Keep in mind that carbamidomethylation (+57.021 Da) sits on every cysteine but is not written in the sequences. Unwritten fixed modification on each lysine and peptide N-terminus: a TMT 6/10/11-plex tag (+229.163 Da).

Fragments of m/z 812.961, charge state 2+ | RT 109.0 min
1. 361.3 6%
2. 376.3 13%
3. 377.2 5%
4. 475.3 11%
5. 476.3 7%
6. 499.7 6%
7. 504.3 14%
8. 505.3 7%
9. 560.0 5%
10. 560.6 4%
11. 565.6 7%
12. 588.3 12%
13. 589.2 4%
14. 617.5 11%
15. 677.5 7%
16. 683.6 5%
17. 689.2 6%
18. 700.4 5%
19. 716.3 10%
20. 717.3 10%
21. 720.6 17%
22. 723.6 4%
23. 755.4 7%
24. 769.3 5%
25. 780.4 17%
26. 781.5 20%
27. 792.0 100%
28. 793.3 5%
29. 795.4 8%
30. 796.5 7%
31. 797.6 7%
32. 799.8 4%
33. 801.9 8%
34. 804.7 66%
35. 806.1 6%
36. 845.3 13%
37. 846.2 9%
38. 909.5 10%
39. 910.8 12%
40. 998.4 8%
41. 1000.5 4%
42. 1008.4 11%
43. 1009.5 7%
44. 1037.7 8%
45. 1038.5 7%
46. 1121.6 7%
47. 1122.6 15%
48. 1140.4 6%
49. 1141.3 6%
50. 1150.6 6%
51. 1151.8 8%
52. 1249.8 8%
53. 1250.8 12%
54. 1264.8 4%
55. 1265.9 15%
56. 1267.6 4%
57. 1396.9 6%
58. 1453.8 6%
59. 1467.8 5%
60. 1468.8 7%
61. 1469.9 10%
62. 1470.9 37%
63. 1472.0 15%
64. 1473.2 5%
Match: MNLQEYIQK 99%
Modifications: only the fixed ones | Formula: C67[13C]8H123N15[15N]2O20S | Bond coverage: 8 of 8 | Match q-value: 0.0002 | Source protein: Ubiquitinconjugating enzyme subfamily protein (PAPYR_6789, A0ABQ8UK41) | Residues: 708-716 | Organism: Paratrimastix pyriformis | Observed mass: 1623.907 Da | Order not fixed by the main ion series: none
Marked peaks: b1 at 361.3 | y1 at 376.3 | b2 at 475.3 | y2 at 504.3 | b3 at 588.3 | b3 M+1 at 589.2 | y3 at 617.5 | b4 at 716.3 | y4 at 780.4 | parent-NH3++ at 804.7 | b5 at 845.3 | b5 M+1 at 846.2 | y5 at 909.5 | b6 at 1008.4 | b6 M+1 at 1009.5 | y6 at 1037.7 | b7 at 1121.6 | y7 at 1150.6 | y8 at 1264.8

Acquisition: Species: Paratrimastix pyriformis. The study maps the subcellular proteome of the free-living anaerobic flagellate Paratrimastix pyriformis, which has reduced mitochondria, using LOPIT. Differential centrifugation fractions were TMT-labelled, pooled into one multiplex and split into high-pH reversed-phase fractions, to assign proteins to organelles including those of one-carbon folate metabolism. Experimental condition: material: cells; tmt channels: differential centrifugation subcellular fractions (LOPIT). Proteolysis was carried out with trypsin. Which instrument and fragmentation? Orbitrap Fusion and CID. Expect fragment mass errors of up to 0.5 m/z.